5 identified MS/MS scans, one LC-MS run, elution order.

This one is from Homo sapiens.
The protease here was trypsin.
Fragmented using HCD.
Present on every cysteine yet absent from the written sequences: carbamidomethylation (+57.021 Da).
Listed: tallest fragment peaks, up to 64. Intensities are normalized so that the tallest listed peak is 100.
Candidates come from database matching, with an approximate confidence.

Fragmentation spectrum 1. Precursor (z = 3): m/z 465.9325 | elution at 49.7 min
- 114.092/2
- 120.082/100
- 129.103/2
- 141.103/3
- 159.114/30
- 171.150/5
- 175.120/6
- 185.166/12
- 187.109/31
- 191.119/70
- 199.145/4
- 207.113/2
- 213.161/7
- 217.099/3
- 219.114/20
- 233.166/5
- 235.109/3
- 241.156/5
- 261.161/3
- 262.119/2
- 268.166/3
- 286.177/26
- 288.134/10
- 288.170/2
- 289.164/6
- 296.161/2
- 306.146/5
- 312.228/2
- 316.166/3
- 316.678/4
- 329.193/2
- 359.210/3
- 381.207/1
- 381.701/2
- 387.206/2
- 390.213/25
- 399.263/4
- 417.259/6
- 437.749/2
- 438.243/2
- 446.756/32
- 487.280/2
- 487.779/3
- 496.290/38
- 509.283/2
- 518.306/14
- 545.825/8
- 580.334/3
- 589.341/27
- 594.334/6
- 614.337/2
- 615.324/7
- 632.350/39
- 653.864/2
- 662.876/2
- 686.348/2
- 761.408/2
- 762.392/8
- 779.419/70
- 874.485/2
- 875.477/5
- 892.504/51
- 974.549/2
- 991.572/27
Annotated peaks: 175.120 (y1 +R); 289.164 (y2 +N); 417.259 (y3 +K); 518.306 (y4 +T); 632.350 (y5 +N); 316.678 (y5 2+); 779.419 (y6 +F); 390.213 (y6 2+); 892.504 (y7 +L); 446.756 (y7 2+); 991.572 (y8 +V); 496.290 (y8 2+); 545.825 (y9 2+ +V); 589.341 (y10 2+ +S); 662.876 (y11 2+ +F); 219.114 (b2 +AF); 306.146 (b3 +S); 614.337 (y5-H2O); 615.324 (y5-NH3); 761.408 (y6-H2O); 762.392 (y6-NH3); 381.207 (y6-H2O 2+); 381.701 (y6-NH3 2+); 874.485 (y7-H2O); 875.477 (y7-NH3); 437.749 (y7-H2O 2+); 438.243 (y7-NH3 2+); 974.549 (y8-NH3); 487.280 (y8-H2O 2+); 487.779 (y8-NH3 2+); 580.334 (y10-H2O 2+); 653.864 (y11-H2O 2+); 288.134 (b3-H2O); 387.206 (b4-H2O); 191.119 (a2); 159.114 (SV-CO internal); 171.150 (VV-CO internal); 185.166 (VL-CO internal); 187.109 (SV internal); 199.145 (VV internal); 207.113 (FS-CO internal); 213.161 (VL internal); 217.099 (FS-H2O internal); 233.166 (LF-CO internal); 235.109 (FS internal); 261.161 (LF internal); 262.119 (FN internal); 268.166 (SVV-H2O internal); 286.177 (SVV internal); 312.228 (VVL internal); 399.263 (SVVL internal); 120.082 (immonium F)
Plausible peptides:
1. AFSVVLFNTKNR | very high, 99%

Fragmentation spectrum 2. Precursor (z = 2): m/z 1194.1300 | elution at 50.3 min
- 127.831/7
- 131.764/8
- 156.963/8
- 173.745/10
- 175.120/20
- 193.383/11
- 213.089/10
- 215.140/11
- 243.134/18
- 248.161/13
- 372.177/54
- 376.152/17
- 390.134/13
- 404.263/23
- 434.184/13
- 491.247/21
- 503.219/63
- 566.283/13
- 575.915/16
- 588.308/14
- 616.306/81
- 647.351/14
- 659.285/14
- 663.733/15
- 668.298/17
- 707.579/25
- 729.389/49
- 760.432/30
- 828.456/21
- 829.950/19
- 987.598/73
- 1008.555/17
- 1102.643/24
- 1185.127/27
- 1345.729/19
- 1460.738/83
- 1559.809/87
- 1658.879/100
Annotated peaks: 175.120 (y1 +R); 404.263 (y3 +TK); 647.351 (y6 +GAD); 760.432 (y7 +I); 987.598 (y9 +KV); 1345.729 (y12 +END); 1460.738 (y13 +D); 1559.809 (y14 +V); 1658.879 (y15 +V); 829.950 (y15 2+); 1008.555 (y18 2+ +MLI); 243.134 (b2 +LE); 372.177 (b3 +E); 503.219 (b4 +M); 616.306 (b5 +L); 729.389 (b6 +I); 828.456 (b7 +V); 215.140 (a2); 588.308 (a5); 1185.127 (precursor-H2O 2+); 390.134 (EEM internal)
Plausible peptides:
1. LEEMLIVVDENDKVIGADTKR | very high, 99%

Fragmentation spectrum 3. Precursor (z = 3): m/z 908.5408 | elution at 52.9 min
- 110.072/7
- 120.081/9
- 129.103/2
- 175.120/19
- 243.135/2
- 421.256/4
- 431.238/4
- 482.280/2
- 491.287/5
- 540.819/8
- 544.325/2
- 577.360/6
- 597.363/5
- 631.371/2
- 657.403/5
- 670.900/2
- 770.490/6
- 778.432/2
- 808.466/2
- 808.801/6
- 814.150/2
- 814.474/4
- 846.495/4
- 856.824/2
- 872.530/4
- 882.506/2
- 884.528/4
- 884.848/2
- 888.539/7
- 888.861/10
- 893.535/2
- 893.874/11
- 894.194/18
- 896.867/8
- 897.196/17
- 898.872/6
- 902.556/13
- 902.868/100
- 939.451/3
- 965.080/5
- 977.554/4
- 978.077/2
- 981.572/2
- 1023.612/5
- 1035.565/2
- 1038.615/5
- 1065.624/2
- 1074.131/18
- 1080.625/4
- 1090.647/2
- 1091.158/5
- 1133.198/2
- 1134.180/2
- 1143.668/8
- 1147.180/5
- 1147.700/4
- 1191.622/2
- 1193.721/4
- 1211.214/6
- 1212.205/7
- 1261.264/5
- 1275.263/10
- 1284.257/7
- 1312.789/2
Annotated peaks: 175.120 (y1 +R); 431.238 (y3 +QQ); 544.325 (y4 +I); 657.403 (y5 +L); 770.490 (y6 +I); 965.080 (y16 2+); 1038.615 (y17 2+ +F); 1074.131 (y18 2+ +A); 421.256 (b4); 577.360 (b5 +R); 882.506 (b8 +AFS); 981.572 (b9 +V); 491.287 (b9 2+); 1080.625 (b10 +V); 540.819 (b10 2+); 1193.721 (b11 +L); 597.363 (b11 2+); 670.900 (b12 2+ +F); 778.432 (b14 2+ +NT); 977.554 (b17 2+ +KNR); 1090.647 (b19 2+ +IL); 1147.180 (b20 2+ +I); 1211.214 (b21 2+ +Q); 1275.263 (b22 2+ +Q); 1023.612 (y8-NH3); 1065.624 (y18-NH3 2+); 1143.668 (y19-NH3 2+); 1212.205 (y20-NH3 2+); 631.371 (b6-NH3); 482.280 (b9-H2O 2+); 902.868 (precursor-NH3 3+); 110.072 (immonium H); 120.081 (immonium F)
Plausible peptides:
1. GLLHRAFSVVLFNTKNRILIQQR | very high, 99%

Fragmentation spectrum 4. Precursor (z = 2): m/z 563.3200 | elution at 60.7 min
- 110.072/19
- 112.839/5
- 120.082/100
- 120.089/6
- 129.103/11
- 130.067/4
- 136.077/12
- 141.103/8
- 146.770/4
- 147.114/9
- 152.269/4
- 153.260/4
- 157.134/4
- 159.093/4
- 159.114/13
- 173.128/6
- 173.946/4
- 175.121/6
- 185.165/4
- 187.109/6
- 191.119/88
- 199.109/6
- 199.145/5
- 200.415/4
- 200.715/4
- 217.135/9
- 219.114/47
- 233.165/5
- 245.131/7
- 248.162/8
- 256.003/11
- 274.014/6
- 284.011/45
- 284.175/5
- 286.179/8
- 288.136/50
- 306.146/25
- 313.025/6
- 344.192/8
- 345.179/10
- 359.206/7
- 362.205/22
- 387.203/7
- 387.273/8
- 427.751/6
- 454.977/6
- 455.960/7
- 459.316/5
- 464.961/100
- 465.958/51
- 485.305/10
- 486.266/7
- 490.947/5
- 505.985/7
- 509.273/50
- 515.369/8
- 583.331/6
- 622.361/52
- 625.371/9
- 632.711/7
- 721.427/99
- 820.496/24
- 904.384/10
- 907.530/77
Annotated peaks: 147.114 (y1 +K); 248.162 (y2 +T); 362.205 (y3 +N); 509.273 (y4 +F); 622.361 (y5 +L); 721.427 (y6 +V); 820.496 (y7 +V); 907.530 (y8 +S); 219.114 (b2 +AF); 306.146 (b3 +S); 129.103 (y1-H2O); 344.192 (y3-H2O); 345.179 (y3-NH3); 288.136 (b3-H2O); 387.203 (b4-H2O); 191.119 (a2); 159.114 (SV-CO internal); 187.109 (SV internal); 199.145 (VV internal); 286.179 (SVV internal); 120.082 (immonium F)
Plausible peptides:
1. AFSVVLFNTK | very high, 99%

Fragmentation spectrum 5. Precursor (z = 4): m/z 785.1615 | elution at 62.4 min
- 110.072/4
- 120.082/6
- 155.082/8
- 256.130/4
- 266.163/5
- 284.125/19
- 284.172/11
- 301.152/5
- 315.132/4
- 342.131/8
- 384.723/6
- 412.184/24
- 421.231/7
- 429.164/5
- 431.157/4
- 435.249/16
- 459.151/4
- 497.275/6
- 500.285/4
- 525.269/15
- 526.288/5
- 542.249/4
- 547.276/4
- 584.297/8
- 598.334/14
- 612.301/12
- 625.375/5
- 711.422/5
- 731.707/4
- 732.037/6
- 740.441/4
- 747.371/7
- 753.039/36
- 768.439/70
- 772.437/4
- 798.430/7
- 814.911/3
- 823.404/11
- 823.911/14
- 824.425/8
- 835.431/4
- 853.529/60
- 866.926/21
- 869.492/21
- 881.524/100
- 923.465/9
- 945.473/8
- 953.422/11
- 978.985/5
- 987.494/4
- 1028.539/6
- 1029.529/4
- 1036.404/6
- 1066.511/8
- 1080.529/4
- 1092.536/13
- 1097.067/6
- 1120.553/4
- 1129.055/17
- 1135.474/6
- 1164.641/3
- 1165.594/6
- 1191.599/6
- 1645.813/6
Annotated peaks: 284.172 (y2 +HK); 421.231 (y3 +H); 584.297 (y4 +Y); 798.430 (y6 +TI); 945.473 (y7 +M[+15.9949]); 1092.536 (y8 +F); 1191.599 (y9 +V); 1645.813 (y13); 823.404 (y13 2+); 866.926 (y14 2+ +S); 923.465 (y15 2+ +I); 987.494 (y16 2+ +Q); 1080.529 (y18 2+ +GE); 1129.055 (y19 2+ +P); 753.039 (y19 3+); 598.334 (b5); 711.422 (b6 +L); 768.439 (b7 +G); 384.723 (b7 2+); 881.524 (b8 +I); 1164.641 (b11 +PGE); 266.163 (y2-H2O); 1028.539 (y8-CH4SO); 978.985 (y16-NH3 2+); 1120.553 (y19-NH3 2+); 740.441 (a7); 853.529 (a8); 155.082 (PG internal); 284.125 (PGE internal); 315.132 (GEQ internal); 342.131 (PED internal); 412.184 (PGEQ internal); 429.164 (SPED internal); 525.269 (PGEQI internal); 612.301 (PGEQIS internal); 110.072 (immonium H); 120.082 (immonium F); 823.911 (y13 2+ isotope)
Plausible peptides:
1. RLQAELGIPGEQISPEDIVFM[+15.9949]TIYHHK | very high, 99%